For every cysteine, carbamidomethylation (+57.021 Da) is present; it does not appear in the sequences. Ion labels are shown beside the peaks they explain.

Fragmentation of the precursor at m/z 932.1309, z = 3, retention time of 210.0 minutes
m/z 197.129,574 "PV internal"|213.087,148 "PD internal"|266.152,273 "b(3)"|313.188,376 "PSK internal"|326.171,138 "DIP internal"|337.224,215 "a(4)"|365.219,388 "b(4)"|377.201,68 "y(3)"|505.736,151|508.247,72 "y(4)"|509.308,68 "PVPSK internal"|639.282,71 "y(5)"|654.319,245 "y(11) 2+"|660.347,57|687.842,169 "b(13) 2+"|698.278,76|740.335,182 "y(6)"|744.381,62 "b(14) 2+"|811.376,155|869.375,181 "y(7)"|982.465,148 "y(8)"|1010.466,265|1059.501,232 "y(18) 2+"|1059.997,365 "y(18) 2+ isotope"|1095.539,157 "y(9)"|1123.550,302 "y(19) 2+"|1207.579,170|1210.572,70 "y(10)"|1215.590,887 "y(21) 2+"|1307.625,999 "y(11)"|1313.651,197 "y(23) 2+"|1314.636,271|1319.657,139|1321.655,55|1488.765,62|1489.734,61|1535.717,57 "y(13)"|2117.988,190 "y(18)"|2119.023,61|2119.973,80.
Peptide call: PAPVPSKPPQMEDIPDLLETMMTEK
Est. probability: 0.99
Modifications: none | Molecular formula: C122H200N28O40S3 | Precursor mass error: +2.5 ppm | Explained intensity: 81% | Cleavages seen: 16 of 24 | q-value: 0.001 | Protein match: Uncharacterized protein (THAPSDRAFT_21916, B8BYQ5) | Residues: 40-64 | Precursor neutral mass: 2793.371 Da | Residues the ladder does not order: P1-A2, P5-S6, P8-E12, T23-K25

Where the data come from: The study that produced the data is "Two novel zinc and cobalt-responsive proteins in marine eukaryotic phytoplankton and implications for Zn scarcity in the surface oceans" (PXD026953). Sample details: organism: Thalassiosira pseudonana; strain: CCMP1335; material: whole cells; treatment: zinc added (no cobalt); time: log phase; medium: EDTA-buffered trace metal seawater medium. Enzyme used for proteolysis: trypsin. Data were collected on Q Exactive.